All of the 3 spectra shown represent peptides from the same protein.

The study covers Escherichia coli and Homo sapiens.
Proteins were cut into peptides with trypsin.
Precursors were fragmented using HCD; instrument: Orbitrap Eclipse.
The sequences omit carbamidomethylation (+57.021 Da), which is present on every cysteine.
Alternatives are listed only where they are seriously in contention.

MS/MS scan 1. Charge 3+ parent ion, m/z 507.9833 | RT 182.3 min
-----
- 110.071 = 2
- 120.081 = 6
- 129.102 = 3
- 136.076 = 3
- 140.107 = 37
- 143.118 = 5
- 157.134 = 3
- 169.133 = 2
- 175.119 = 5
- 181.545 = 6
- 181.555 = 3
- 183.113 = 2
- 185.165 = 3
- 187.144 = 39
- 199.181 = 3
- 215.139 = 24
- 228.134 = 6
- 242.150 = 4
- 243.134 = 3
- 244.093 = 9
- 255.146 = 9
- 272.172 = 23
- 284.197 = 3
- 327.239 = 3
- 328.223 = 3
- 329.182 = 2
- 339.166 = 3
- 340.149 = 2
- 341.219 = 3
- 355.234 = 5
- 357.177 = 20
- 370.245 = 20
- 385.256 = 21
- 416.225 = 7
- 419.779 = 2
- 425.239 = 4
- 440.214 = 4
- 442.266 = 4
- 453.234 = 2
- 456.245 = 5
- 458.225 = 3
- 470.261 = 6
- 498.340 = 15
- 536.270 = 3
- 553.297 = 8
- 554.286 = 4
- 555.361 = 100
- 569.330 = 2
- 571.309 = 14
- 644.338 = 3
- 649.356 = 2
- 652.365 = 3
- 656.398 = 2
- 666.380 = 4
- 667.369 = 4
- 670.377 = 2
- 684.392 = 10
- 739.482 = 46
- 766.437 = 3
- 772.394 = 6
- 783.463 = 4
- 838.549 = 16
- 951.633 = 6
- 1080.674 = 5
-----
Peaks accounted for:
  175.12 y(1)
  272.17 y(2)
  385.26 y(3)
  498.34 y(4)
  555.36 y(5)
  739.48 y(6)
  370.25 y(6)++
  838.55 y(7)
  419.78 y(7)++
  951.63 y(8)
  1080.67 y(9)
  215.14 b(2)
  328.22 b(3)
  442.27 b(4)
  571.31 b(5)
  684.39 b(6)
  783.46 b(7)
  255.15 y(2)-NH3
  425.24 b(4)-NH3
  553.30 b(5)-H2O
  554.29 b(5)-NH3
  666.38 b(6)-H2O
  667.37 b(6)-NH3
  766.44 b(7)-NH3
  187.14 a(2)
  656.40 a(6)
  228.13 internal-IN
  242.15 internal-K[+56.0262]G
  243.13 internal-EL
  244.09 internal-NE
  284.20 internal-VK[+56.0262]
  339.17 internal-INE-H2O
  341.22 internal-LIN
  355.23 internal-K[+56.0262]GI
  357.18 internal-INE
  456.25 internal-NELV
  470.26 internal-LINE
Likeliest peptide: TLINELVK[+56.0262]GILPR (90%)

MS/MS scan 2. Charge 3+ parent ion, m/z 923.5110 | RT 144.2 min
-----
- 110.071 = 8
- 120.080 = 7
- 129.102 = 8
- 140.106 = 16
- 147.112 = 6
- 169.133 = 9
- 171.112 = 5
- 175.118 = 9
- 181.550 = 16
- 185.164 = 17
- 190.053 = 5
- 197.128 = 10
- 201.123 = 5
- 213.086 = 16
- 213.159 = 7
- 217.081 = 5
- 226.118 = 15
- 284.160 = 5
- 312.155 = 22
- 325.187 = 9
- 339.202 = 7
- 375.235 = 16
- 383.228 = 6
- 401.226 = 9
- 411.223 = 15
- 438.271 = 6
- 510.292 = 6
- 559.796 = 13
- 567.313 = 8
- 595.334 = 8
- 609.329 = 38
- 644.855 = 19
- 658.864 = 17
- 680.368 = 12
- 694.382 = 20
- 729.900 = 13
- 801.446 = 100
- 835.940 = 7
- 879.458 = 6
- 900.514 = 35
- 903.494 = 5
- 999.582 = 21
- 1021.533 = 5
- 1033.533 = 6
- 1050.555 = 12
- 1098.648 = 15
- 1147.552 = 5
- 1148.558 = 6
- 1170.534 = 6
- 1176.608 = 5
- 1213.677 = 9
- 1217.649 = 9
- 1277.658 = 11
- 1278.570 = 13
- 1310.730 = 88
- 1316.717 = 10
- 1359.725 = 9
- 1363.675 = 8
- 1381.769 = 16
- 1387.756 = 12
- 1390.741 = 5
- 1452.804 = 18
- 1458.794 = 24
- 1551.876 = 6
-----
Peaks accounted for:
  175.12 y(1)
  375.24 y(3)
  801.45 y(7)
  401.23 y(7)++
  900.51 y(8)
  999.58 y(9)
  1098.65 y(10)
  1213.68 y(11)
  1310.73 y(12)
  1381.77 y(13)
  1452.80 y(14)
  1551.88 y(15)
  197.13 b(2)
  325.19 b(3)
  438.27 b(4)
  567.31 b(5)
  1033.53 b(9)
  1217.65 b(10)
  609.33 b(10)++
  1316.72 b(11)
  658.86 b(11)++
  1387.76 b(12)
  694.38 b(12)++
  1458.79 b(13)
  729.90 b(13)++
  835.94 b(15)++
  169.13 a(2)
  171.11 internal-VA
  201.12 internal-TV
  213.09 internal-PD
  217.08 internal-DT
  226.12 internal-PQ
  312.16 internal-PDV
  339.20 internal-PQI
  411.22 internal-PDVV
  510.29 internal-PDVVV
  110.07 immonium H
Likeliest peptide: VPQIEVETHK[+56.0262]VAAPDVVVPTLDTVR (85%)

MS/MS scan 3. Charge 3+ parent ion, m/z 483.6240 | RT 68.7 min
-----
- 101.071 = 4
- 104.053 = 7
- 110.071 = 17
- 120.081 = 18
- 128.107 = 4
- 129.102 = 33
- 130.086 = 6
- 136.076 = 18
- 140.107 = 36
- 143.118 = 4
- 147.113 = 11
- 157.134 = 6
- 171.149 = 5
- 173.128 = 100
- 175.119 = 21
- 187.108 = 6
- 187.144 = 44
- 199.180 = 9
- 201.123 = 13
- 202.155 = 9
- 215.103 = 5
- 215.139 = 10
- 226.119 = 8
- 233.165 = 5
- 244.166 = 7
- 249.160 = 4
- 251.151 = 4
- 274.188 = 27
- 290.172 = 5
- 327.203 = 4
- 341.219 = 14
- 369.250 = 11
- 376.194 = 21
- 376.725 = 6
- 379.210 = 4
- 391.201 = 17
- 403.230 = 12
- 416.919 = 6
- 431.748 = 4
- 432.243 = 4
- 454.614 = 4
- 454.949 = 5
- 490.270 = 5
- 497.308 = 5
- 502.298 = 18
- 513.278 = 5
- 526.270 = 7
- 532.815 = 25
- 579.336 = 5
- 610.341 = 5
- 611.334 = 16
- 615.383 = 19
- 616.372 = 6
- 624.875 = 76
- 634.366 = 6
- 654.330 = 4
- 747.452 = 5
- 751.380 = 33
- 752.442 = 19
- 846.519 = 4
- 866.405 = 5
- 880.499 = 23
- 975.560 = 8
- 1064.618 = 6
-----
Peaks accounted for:
  175.12 y(1)
  274.19 y(2)
  403.23 y(3)
  502.30 y(4)
  615.38 y(5)
  752.44 y(6)
  376.73 y(6)++
  880.50 y(7)
  1064.62 y(8)
  532.82 y(8)++
  624.88 y(9)++
  416.92 y(9)+++
  454.61 y(10)+++
  201.12 b(2)
  431.75 y(7)-H2O++
  432.24 y(7)-NH3++
  579.34 b(9)-H2O++
  173.13 a(2)
  251.15 internal-HL
  369.25 internal-K[+56.0262]K[+56.0262]
  379.21 internal-QHL
  497.31 internal-K[+56.0262]K[+56.0262]Q
  634.37 internal-K[+56.0262]K[+56.0262]QH
  101.07 immonium Q
  110.07 immonium H
  454.95 y(10)+++ M+1
Likeliest peptide: SIK[+56.0262]K[+56.0262]QHLVEVR (90%)

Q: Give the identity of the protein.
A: Cytoplasmic dynein 1 heavy chain 1 (DYNC1H1, Q14204, Homo sapiens).